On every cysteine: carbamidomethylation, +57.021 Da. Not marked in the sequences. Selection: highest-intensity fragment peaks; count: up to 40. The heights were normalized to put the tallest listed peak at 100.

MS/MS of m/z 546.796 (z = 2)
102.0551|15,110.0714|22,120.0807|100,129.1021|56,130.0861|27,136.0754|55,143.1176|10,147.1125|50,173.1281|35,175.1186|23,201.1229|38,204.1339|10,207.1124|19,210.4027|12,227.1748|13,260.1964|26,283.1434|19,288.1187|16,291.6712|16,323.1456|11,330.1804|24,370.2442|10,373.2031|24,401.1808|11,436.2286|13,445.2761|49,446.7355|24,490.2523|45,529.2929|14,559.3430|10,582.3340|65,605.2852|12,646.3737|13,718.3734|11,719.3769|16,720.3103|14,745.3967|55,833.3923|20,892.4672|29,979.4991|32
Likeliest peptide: LSFYHGQIK, high
Explained intensity: 78%; Cleavages seen: 7 of 8; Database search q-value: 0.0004; Source protein: Uncharacterized protein LOC116286621 (LOC116286621, A0A6P8GZW3); Neutral mass: 1091.577 Da; Residues the ladder does not order: G6-Q7
Assignments: {"120.0807": "imm F", "582.3340": "y5", "129.1021": "y1-H2O", "745.3967": "y6", "136.0754": "imm Y", "147.1125": "y1", "445.2761": "y4", "490.2523": "y8(2+)", "201.1229": "b2", "173.1281": "a2", "979.4991": "y8", "892.4672": "y7", "130.0861": "y1-NH3", "260.1964": "y2", "446.7355": "y7(2+)", "330.1804": "b3-H2O", "373.2031": "y6(2+)", "110.0714": "imm H", "833.3923": "b7", "291.6712": "y5(2+)", "436.2286": "internal HGQI", "323.1456": "internal HGQ", "370.2442": "y3-H2O"}

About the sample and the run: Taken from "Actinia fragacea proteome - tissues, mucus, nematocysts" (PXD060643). The sample material stems from Actinia fragacea. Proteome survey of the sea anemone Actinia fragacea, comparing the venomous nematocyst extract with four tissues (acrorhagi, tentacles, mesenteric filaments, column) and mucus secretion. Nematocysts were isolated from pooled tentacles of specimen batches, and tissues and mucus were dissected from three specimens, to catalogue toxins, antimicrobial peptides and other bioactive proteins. Sample details: material: nematocysts; extract: SDT buffer protein extract, trypsin digest. The digesting enzyme was trypsin. Instrument | Q Exactive HF.